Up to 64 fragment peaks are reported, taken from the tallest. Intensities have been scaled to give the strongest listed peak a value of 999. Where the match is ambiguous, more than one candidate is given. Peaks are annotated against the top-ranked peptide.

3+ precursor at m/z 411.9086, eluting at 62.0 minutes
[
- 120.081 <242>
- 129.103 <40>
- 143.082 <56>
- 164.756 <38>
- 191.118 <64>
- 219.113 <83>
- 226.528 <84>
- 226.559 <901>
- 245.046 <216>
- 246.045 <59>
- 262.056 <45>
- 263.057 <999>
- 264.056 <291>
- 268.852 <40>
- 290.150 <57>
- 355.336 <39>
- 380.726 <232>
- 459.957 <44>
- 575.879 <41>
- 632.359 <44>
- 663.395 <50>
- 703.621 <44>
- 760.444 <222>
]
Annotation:
F immonium: 120.081
y(6)(2+): 380.726
y(6): 760.444
b(3): 290.150
b(2): 143.082
y(5): 663.395
y(1)-H2O: 129.103
Call: AAFALPNFVRK [high]
Monoisotopic mass: 1232.7030 Da
Share of listed intensity explained: 23%
Bond coverage: 4 of 10
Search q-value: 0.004
Precursor neutral mass: 1232.704 Da

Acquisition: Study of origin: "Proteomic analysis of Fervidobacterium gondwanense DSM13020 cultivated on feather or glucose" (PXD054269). The analysed material came from Fervidobacterium gondwanense DSM 13020. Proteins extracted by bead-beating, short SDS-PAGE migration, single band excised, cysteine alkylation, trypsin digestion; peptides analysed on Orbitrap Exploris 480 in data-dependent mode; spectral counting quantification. Sample conditions: strain: DSM 13020; genome: CP126501. Digest: trypsin. MS used: Orbitrap Exploris 480.